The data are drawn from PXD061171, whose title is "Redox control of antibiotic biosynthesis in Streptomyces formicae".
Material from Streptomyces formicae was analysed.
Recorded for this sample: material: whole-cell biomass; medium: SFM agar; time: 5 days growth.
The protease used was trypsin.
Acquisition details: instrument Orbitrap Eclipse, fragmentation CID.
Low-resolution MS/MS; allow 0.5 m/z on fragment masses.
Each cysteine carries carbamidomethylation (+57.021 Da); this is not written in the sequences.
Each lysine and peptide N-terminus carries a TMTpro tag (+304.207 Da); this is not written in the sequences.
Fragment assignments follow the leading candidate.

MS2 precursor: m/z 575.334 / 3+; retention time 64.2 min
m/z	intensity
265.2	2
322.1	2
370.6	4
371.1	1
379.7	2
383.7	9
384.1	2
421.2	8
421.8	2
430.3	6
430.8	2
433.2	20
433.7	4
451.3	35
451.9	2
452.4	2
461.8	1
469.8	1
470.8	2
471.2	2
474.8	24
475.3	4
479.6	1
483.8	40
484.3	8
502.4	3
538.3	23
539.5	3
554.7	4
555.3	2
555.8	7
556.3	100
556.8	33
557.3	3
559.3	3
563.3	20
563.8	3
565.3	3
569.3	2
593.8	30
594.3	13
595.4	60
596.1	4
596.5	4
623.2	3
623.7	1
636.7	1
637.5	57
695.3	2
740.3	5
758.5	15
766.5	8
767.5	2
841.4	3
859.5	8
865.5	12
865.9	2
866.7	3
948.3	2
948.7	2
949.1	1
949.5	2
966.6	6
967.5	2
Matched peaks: {"451.3": "y1", "538.3": "y2", "595.4": "y3", "758.5": "y4", "379.7": "y4²⁺", "859.5": "y5", "430.3": "y5²⁺", "766.5": "b5", "383.7": "b5²⁺", "865.5": "b6", "966.6": "b7", "483.8": "b7²⁺", "593.8": "b9²⁺", "637.5": "b10²⁺", "841.4": "y5-H2O", "474.8": "b7-H2O²⁺", "433.2": "b2 or b6²⁺", "539.5": "y2 13C", "767.5": "b5 13C", "967.5": "b7 13C"}
Peptide call: AGYVAVTYGSK
How sure: 0.99
Not ruled out: none found
Formula: C67[13C]14H128N14[15N]4O22 | Monoisotopic mass: 1722.9802 Da | Share of listed intensity explained: 57% | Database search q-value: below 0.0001 | Source protein: Putative integrin-like protein (KY5_0217c, A0A291Q161) | Protein positions: 79-89 | Precursor neutral mass: 1722.980 Da | Order not shown by the fragments: A1-A5